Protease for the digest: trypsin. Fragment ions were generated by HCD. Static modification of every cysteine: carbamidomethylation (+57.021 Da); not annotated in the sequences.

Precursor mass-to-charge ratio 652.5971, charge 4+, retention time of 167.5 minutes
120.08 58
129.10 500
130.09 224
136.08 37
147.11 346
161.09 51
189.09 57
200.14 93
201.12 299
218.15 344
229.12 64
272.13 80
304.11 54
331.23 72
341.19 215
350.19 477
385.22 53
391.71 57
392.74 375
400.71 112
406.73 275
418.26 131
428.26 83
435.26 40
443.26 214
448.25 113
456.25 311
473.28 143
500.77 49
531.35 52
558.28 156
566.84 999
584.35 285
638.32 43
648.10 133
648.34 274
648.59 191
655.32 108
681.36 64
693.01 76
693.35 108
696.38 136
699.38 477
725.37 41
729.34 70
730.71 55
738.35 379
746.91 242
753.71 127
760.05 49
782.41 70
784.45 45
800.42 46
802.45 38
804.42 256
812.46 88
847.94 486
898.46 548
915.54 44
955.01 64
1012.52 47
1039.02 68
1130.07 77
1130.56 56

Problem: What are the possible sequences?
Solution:
#1 RDLAKDITSDTSGDFRNALLSLAK: almost certain, 99%

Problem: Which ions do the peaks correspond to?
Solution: 120.08 imm. F; 129.10 y1-H2O; 130.09 y1-NH3; 147.11 y1; 161.09 internal TS-CO; 189.09 internal TS; 200.14 y2-H2O; 201.12 y2-NH3; 218.15 y2; 229.12 internal DL; 272.13 b2; 304.11 internal TSD; 331.23 y3; 341.19 b6-H2O++; 350.19 b6++; 385.22 b3; 406.73 b7++; 418.26 y4; 428.26 a4; 448.25 b8-H2O++; 456.25 b4; 500.77 b9++; 531.35 y5; 558.28 b10++; 566.84 y10++; 584.35 b5; 648.10 precursor-H2O++++; 648.34 precursor-NH3++++; 648.59 precursor-NH3++++ M+1; 655.32 b18+++; 681.36 b6-H2O; 693.01 b19+++; 693.35 b19+++ M+1; 696.38 y13++; 699.38 b6; 729.34 b14-H2O++; 730.71 b20+++; 738.35 b14++; 746.91 y14++; 804.42 y15++; 812.46 b7; 847.94 y16++; 898.46 y17++; 955.01 y18++; 1012.52 y19++; 1039.02 b19++; 1130.07 b21-H2O++; 1130.56 b21-NH3++